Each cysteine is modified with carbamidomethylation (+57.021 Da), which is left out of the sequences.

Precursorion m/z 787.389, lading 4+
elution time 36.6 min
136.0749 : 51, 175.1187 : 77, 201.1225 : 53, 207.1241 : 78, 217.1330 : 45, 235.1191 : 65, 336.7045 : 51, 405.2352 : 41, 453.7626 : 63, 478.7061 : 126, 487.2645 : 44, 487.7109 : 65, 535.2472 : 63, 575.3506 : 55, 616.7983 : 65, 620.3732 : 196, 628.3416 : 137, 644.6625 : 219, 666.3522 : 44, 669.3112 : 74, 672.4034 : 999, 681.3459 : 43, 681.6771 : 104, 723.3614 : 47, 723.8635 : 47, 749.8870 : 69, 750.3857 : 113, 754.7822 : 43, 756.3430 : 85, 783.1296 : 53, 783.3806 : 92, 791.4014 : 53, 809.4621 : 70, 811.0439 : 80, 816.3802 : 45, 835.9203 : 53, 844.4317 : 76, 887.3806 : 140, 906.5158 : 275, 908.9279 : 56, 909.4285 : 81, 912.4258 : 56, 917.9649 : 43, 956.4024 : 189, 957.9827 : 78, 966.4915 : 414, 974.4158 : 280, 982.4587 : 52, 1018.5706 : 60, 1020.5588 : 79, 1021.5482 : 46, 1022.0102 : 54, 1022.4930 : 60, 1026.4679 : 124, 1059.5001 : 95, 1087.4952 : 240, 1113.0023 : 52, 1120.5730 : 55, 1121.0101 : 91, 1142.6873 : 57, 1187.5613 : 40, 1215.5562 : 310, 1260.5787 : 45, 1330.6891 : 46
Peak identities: y1 at 175.1187; y5 at 575.3506; y6 at 672.4034; y6++ at 336.7045; y7 at 809.4621; y7++ at 405.2352; y8 at 906.5158; y8++ at 453.7626; y9 at 1020.5588; y11 at 1330.6891; y12++ at 723.3614; y14++ at 844.4317; y15++ at 917.9649; y16++ at 966.4915; y16+++ at 644.6625; b5 at 669.3112; b6 at 756.3430; b7 at 887.3806; b8 at 974.4158; b8++ at 487.7109; b9 at 1087.4952; b10 at 1215.5562; b15++ at 908.9279; b16++ at 982.4587; b18++ at 1121.0101; y14-NH3++ at 835.9203; y16-NH3++ at 957.9827; y17-NH3++ at 1022.0102; b8-H2O at 956.4024; b8-H2O++ at 478.7061; b9-H2O++ at 535.2472; a9 at 1059.5001; a10 at 1187.5613; precursor-NH3++++ at 783.1296; int(SL) at 201.1225; int(PH-CO) at 207.1241; int(PH) at 235.1191; int(PFNK) at 487.2645; immonium Y at 136.0749; y12++ 13C at 723.8635; precursor-NH3++++ 13C at 783.3806; b15++ 13C at 909.4285
Candidate: RPNWDSMSLQPFNKDFYNPHPTVLSR
Probability correct: 0.99
Mods: none | Elemental formula: C142H208N40O40S | Matched intensity: 77% | Cleavages seen: 17 of 25 | Precursor neutral mass: 3145.527 Da

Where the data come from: The peptides result from digestion with trypsin. Instrument for these spectra: Orbitrap Fusion.